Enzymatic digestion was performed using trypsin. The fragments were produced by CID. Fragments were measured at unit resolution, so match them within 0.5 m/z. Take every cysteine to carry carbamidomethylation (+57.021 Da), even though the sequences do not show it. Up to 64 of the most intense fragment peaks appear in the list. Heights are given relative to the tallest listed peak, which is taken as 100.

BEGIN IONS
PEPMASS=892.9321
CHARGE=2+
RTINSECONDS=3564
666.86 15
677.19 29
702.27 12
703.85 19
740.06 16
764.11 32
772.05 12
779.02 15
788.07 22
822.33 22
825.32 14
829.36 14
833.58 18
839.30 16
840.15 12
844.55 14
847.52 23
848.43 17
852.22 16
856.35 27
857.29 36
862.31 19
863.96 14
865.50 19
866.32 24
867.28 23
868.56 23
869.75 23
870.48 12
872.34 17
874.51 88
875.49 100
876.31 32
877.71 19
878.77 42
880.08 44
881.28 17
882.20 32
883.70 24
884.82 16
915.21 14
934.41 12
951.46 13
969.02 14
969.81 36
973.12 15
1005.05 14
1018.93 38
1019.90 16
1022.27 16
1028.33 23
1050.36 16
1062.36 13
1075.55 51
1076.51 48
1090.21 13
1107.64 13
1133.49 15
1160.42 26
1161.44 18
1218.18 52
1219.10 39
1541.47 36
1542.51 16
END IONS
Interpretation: NDIAVIMYTSGSTGMPK (probable)
Elemental formula: C76H125N19O26S2; Calculated mass: 1783.8485 Da; Cleavages seen: 4 of 16; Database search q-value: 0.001; Neutral mass: 1783.850 Da; Stretches of unproven order: N1-M7, Y8-T9, G11-M15, P16-K17
Peak identities:
677.19 → y7
764.11 → y8
883.70 → parent-H2O++
1028.33 → y10
1541.47 → b15
1542.51 → b15 M+1